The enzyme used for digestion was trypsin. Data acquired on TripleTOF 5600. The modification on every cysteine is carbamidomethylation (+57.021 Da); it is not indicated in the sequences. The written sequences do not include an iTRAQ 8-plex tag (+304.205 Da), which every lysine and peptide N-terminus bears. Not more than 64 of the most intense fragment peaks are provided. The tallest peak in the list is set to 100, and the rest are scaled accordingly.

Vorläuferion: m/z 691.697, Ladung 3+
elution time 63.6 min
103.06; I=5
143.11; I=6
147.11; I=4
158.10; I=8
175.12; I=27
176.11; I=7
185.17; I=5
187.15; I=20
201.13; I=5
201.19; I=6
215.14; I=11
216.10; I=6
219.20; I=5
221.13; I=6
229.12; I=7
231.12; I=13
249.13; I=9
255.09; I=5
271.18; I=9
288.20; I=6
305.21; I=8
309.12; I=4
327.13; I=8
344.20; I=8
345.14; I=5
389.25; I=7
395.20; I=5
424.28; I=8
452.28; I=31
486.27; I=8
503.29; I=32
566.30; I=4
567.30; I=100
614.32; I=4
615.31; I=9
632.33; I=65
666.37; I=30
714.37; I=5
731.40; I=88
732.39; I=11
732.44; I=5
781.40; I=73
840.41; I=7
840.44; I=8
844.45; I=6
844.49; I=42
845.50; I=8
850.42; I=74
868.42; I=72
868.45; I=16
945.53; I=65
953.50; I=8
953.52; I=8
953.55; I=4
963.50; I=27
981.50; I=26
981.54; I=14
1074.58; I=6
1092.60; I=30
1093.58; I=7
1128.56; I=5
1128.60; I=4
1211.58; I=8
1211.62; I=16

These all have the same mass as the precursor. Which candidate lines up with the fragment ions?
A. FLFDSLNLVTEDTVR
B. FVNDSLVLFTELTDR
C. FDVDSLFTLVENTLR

Candidate C, FDVDSLFTLVENTLR.

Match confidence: confident, 99%
Assigned peaks:
  567.30 b2
  731.40 y6
  850.42 b5-H2O
  781.40 b4
  868.42 b5
  945.53 y8
  632.33 y5
  844.49 y7
  503.29 y4
  452.28 b1
  666.37 b3
  1092.60 y9
  963.50 b6-H2O
  1211.62 b8-H2O
  981.54 b6
  615.31 y5-NH3
  271.18 y2-NH3
  486.27 y4-NH3
  305.21 whole tag
  840.44 a5
  424.28 a1
  953.52 a6
  389.25 y3
  288.20 y2
  1074.58 y9-H2O
  714.37 y6-NH3
  614.32 y5-H2O
  1128.60 b7